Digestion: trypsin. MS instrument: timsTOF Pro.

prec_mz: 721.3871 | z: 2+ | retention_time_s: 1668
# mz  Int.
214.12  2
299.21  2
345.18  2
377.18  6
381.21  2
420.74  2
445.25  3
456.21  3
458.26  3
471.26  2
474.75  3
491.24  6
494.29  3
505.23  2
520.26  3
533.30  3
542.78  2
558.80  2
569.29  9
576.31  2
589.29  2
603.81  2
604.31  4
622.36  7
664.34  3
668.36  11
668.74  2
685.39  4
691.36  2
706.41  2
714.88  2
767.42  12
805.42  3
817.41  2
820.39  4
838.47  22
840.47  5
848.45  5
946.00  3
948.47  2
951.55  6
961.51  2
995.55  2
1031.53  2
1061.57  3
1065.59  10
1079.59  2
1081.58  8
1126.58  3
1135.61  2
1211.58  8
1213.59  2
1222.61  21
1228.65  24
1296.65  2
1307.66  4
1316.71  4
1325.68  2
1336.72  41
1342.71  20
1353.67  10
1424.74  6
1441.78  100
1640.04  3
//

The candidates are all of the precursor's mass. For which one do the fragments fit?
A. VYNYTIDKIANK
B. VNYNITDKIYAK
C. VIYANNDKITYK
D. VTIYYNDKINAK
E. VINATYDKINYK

Final answer: B, VNYNITDKIYAK. Looking at matched b and y ions, we get 4 for A, 15 for B, 3 for C, 1 for D and 1 for E.

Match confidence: secure
Interpreted peaks:
b(2)	214.12
b(3)	377.18
y(3)	381.21
b(8)++	474.75
y(4)	494.29
y(9)++	533.30
a(5)	576.31
b(10)-H2O++	603.81
b(5)	604.31
b(7)	820.39
y(7)	838.47
b(8)	948.47
y(8)	951.55
b(9)	1061.57
y(9)	1065.59
y(10)	1228.65
y(11)-NH3	1325.68
y(11)	1342.71